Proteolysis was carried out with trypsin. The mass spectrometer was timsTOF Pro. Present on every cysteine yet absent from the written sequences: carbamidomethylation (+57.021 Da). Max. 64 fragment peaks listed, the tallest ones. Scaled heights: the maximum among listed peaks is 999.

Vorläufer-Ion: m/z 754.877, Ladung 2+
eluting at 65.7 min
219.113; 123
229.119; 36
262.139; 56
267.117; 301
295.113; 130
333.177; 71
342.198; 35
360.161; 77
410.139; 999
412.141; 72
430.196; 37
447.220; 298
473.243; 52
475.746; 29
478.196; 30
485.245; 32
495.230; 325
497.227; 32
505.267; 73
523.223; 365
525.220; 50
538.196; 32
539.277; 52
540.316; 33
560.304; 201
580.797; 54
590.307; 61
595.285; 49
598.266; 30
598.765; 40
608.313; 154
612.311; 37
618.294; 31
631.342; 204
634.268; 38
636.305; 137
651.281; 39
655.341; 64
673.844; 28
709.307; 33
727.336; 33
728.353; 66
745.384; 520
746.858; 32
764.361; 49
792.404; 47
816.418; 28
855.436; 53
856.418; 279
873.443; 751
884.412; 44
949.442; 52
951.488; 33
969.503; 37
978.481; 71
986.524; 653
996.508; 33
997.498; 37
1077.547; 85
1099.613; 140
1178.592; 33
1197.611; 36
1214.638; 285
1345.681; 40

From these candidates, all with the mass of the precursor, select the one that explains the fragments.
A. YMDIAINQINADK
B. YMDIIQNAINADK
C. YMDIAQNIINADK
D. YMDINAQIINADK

B, which is YMDIIQNAINADK.

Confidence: high, 99%
Fragment matches: 410.139 [b(3)], 873.443 [y(8)], 986.524 [y(9)], 745.384 [y(7)], 523.223 [b(4)], 495.230 [a(4)], 267.117 [a(2)], 447.220 [y(4)], 1214.638 [y(11)], 856.418 [y(8)-17], 631.342 [y(6)], 560.304 [y(5)], 608.313 [a(5)], 1099.613 [y(10)], 636.305 [b(5)], 295.113 [b(2)], 360.161 [internal-MDI], 333.177 [y(3)], 728.353 [y(7)-17], 262.139 [y(2)], 855.436 [y(8)-18], 949.442 [b(8)], 473.243 [internal-MDII], 764.361 [b(6)], 1345.681 [y(12)], 430.196 [y(4)-17], 969.503 [y(9)-17], 229.119 [internal-DI], 1197.611 [y(11)-17], 618.294 [b(5)-18]